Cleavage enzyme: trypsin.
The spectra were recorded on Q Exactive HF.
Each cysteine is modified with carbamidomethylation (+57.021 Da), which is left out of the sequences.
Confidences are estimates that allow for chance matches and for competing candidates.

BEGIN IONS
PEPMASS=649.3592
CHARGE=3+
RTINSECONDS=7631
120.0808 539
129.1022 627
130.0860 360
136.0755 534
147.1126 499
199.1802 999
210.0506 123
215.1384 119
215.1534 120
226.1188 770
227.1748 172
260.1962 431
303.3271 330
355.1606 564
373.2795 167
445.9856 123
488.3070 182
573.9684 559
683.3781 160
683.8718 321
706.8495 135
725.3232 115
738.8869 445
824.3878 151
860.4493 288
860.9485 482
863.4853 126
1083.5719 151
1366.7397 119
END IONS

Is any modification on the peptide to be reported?
No, none to report.

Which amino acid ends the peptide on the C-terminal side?
It is lysine (K).

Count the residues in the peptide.
Peptide length = 17 residues.

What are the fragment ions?
147.1126 y1, 260.1962 y2, 373.2795 y3, 488.3070 y4, 683.3781 y12 2+, 860.4493 y15 2+, 573.9684 y15 3+, 227.1748 b2, 1083.5719 b10, 129.1022 y1-H2O, 130.0860 y1-NH3, 738.8869 y13-H2O 2+, 199.1802 a2, 226.1188 PQ internal, 355.1606 PQE internal, 120.0808 imm F, 136.0755 imm Y, 860.9485 y15 2+ 13C

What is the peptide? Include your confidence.
LIPQEPGKGYEFVDLIK - very high